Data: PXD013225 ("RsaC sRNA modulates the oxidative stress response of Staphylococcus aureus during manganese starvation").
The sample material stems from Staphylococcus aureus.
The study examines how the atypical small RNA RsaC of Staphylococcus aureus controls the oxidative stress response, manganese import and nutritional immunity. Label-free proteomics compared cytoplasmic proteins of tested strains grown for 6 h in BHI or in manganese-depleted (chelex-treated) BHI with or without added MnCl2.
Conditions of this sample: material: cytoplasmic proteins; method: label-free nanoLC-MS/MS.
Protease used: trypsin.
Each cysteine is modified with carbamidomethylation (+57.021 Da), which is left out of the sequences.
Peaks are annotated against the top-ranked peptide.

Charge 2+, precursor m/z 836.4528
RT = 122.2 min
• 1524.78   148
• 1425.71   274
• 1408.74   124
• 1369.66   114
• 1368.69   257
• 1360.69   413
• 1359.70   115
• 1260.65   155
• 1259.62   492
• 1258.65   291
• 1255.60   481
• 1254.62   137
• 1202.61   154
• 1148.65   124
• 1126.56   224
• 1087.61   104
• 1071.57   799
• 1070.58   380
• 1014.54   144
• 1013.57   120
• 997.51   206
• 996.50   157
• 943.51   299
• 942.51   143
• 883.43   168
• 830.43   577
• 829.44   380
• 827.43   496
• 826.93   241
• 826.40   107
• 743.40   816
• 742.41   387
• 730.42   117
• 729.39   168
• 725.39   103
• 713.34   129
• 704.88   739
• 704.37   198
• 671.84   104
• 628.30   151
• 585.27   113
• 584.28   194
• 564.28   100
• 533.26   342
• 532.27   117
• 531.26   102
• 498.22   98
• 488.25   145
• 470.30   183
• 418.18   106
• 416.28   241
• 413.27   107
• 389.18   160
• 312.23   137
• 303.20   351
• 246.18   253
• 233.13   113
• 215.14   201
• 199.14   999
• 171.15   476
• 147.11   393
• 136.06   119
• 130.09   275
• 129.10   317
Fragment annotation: 147.11 [y1 +K]; 246.18 [y2 +V]; 533.26 [y5 +GN(deam)D]; 743.40 [y7 +PI]; 830.43 [y8 +S]; 943.51 [y9 +L]; 1014.54 [y10 +A]; 1071.57 [y11 +G]; 1202.61 [y12 +M]; 1259.62 [y13 +G]; 1360.69 [y14 +T]; 199.14 [b2 +VV]; 312.23 [b3 +I]; 413.27 [b4 +T]; 470.30 [b5 +G]; 729.39 [b8 +MGA]; 129.10 [y1-18]; 130.09 [y1-17]; 725.39 [y7-18]; 997.51 [y10-17]; 671.84 [y14-18^2]; 171.15 [a2]; 215.14 [int(IT)]; 498.22 [int(PIGN(deam)D)]
Ranked matches:
#1 VVITGMGALSPIGN(deam)DVK (90%)
Mods: deamidation on N14
Molecular formula: C73H126N18O24S
Calculated mass: 1670.8913 Da
Error: -0.2 ppm
Backbone bonds with an ion: 12 of 16
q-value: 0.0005
Protein match: 3-oxoacyl-[acyl-carrier-protein] synthase 2 (fabF, Q99VA6)
Location: 7-23
Organism: Staphylococcus aureus
Precursor neutral mass: 1670.891 Da
Order not shown by the fragments: P11-I12, G13-D15